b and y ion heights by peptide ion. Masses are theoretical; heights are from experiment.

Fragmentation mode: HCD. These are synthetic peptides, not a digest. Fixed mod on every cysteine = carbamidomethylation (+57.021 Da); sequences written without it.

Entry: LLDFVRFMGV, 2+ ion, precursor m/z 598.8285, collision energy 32
118.086 3 y1
175.108 6 y2
227.175 15 b2
342.202 9 b3
609.318 12 y5
708.386 15 y6
744.440 4 b6
855.455 29 y7
891.509 6 b7
970.482 100 y8
1022.549 4 b8
1083.566 18 y9

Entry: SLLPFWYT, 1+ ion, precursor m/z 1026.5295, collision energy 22
201.123 1 b2
314.207 2 b3
411.260 3 b4
469.208 6 y3
558.329 7 b5
713.329 100 y5
744.408 33 b6
826.413 12 y6
907.471 20 b7

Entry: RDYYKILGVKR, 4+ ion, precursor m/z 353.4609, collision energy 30
175.119 38 y1
201.645 4 y3^2+
230.156 7 y4^2+
272.135 100 b2
286.698 20 y5^2+
303.214 58 y2
343.240 20 y6^2+
363.682 3 b5^2+
380.569 7 y9^3+
402.282 12 y3
407.287 23 y7^2+
420.224 13 b6^2+
435.199 58 b3
459.304 82 y4
488.819 11 y8^2+
505.277 4 b8^2+
572.388 77 y5
598.262 27 b4
685.472 30 y6
726.357 19 b5

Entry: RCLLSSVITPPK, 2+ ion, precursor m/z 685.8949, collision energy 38
147.113 28 y1
244.166 55 y2
341.218 100 y3
442.266 7 y4
515.789 3 b9^2+
543.307 3 b4
717.371 21 b6
816.440 35 b7
929.524 18 b8
1030.571 32 b9

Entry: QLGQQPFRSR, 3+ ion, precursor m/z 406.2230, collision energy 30
175.119 4 y1
262.151 3 y2
299.171 3 b3
331.690 23 y5^2+
395.720 14 y6^2+
459.749 6 y7^2+
488.260 100 y8^2+
521.775 1 b9^2+
544.802 13 y9^2+
662.373 3 y5

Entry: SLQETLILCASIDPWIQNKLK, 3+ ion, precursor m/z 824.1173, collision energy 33
147.113 11 y1
201.123 40 b2
260.197 10 y2
329.182 18 b3
458.225 10 b4
502.335 17 y4
513.808 30 y8^2+
571.322 6 y9^2+
630.393 28 y5
672.356 6 b6
743.477 16 y6
786.914 8 y13^2+
843.456 7 y14^2+
929.557 11 y7
1026.609 100 y8
1141.636 40 y9
1254.720 10 y10
1341.753 25 y11
1412.790 19 y12
1572.820 10 y13
1685.904 8 y14

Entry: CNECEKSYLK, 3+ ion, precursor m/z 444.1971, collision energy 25
147.113 44 y1
255.650 3 y4^2+
260.197 15 y2
275.081 15 b2
319.697 14 y5^2+
384.219 8 y6^2+
404.123 12 b3
411.149 2 b6^2+
423.260 13 y3
454.665 6 b7^2+
464.234 42 y7^2+
510.292 45 y4
528.755 71 y8^2+
536.197 6 b8^2+
564.154 4 b4
585.777 100 y9^2+
592.739 5 b9^2+
638.387 8 y5
693.197 5 b5
767.430 5 y6
821.292 1 b6
908.324 4 b7
927.460 5 y7
1071.387 7 b8

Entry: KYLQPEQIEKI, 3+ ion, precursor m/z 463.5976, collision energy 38
132.102 33 y1
260.197 100 y2
267.158 6 b4^2+
292.166 30 b2
389.239 48 y3
405.250 79 b3
502.324 24 y4
533.308 55 b4
630.382 18 y5
759.425 15 y6
856.477 6 y7

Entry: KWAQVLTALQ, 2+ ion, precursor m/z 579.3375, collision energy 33
147.076 100 y1
260.160 32 y2
315.182 1 b2
331.198 3 y3
363.719 2 b6^2+
414.242 5 b7^2+
432.245 4 y4
449.761 1 b8^2+
514.277 3 b4
545.329 1 y5
613.346 10 b5
726.430 7 b6
827.477 6 b7
898.515 23 b8
1011.599 11 b9

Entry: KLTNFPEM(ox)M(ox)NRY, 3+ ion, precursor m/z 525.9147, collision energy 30
182.081 40 y1
242.186 9 b2
300.134 4 y4^2+
302.676 3 b5^2+
338.182 11 y2
343.234 8 b3
351.203 4 b6^2+
373.652 24 y5^2+
415.724 3 b7^2+
452.225 25 y3
457.277 27 b4
486.699 100 y7^2+
489.242 4 b8^2+
560.234 17 y8^2+
599.261 45 y4
604.345 97 b5
746.296 40 y5
830.441 20 b7
875.339 23 y6
972.391 19 y7

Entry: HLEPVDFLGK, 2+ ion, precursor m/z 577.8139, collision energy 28
147.113 10 y1
204.134 44 y2
251.150 100 b2
317.218 14 y3
346.174 2 b6^2+
380.193 33 b3
388.221 2 y7^2+
419.708 2 b7^2+
464.287 30 y4
576.314 4 b5
579.314 6 y5
678.382 2 y6
691.341 29 b6
775.435 69 y7
838.409 25 b7
904.477 85 y8
951.493 24 b8
1008.515 7 b9
1017.562 41 y9